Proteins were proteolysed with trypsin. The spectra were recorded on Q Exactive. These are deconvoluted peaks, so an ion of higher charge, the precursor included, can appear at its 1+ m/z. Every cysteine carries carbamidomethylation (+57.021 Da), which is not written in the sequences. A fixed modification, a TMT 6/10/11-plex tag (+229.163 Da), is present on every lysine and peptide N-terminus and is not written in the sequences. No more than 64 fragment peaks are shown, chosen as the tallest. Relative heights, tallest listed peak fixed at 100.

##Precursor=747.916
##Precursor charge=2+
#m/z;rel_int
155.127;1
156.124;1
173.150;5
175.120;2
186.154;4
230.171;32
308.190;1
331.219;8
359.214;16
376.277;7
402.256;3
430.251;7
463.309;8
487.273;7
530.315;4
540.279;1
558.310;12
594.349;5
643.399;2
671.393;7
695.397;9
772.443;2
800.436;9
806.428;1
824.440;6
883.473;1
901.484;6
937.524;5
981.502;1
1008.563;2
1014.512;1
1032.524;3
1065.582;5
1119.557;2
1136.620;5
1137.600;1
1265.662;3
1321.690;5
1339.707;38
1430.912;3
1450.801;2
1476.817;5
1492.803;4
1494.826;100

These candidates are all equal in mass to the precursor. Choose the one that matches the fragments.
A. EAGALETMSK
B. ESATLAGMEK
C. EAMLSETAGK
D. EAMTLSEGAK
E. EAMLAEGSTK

A, which is EAGALETMSK. Matched fragment ions of the b and y series: 18 for A, 4 for B, 6 for C, 6 for D and 6 for E.

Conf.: 99%
Ion assignments:
y1	376.277
y2	463.309
y3	594.349
y4	695.397
y5	824.440
y6	937.524
y7	1008.563
y8	1065.582
y9	1136.620
b1	359.214
b2	430.251
b3	487.273
b4	558.310
b5	671.393
b6	800.436
b7	901.484
b8	1032.524
b9	1119.557
y5-H2O	806.428
b7-H2O	883.473
b8-H2O	1014.512
a1	331.219
a2	402.256
a4	530.315
a5	643.399
a6	772.443
precursor	1494.826
whole tag	230.171